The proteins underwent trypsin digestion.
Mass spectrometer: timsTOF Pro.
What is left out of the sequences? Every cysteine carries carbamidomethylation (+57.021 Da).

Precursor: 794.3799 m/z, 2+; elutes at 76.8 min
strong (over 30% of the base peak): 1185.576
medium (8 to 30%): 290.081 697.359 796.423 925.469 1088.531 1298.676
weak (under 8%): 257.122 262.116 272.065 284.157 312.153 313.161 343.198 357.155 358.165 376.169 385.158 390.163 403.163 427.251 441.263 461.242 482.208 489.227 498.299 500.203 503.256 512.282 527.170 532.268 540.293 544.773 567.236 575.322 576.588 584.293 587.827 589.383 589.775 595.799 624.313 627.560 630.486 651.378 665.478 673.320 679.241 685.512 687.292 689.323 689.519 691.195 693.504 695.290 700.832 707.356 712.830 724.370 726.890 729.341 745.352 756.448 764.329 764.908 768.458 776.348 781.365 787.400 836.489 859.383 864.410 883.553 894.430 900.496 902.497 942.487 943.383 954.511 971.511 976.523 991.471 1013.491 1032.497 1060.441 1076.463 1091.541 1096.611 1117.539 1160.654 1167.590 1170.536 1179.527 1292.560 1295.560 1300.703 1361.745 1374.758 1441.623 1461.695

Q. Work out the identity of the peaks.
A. y4 = 512.282 | y6 = 697.359 | y7 = 796.423 | y8 = 925.469 | y9 = 1088.531 | y9(2+) = 544.773 | y10 = 1185.576 | y11 = 1298.676 | b2 = 290.081 | b3 = 403.163 | b4 = 500.203 | b9 = 1076.463 | b12 = 1441.623 | y10-18 = 1167.590 | y10-18(2+) = 584.293 | b2-18 = 272.065 | b3-18 = 385.158 | b4-18 = 482.208 | internal GQA = 257.122 | internal PYE = 390.163 | internal PYEV = 489.227

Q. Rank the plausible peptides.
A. ECIPYEVGQAFFK
Match probability: 0.99

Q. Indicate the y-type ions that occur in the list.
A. y4, y6, y7, y8, y9, y10 and y11.

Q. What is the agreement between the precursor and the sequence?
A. Since the calculated m/z is 794.3792, the error works out to +0.8 ppm.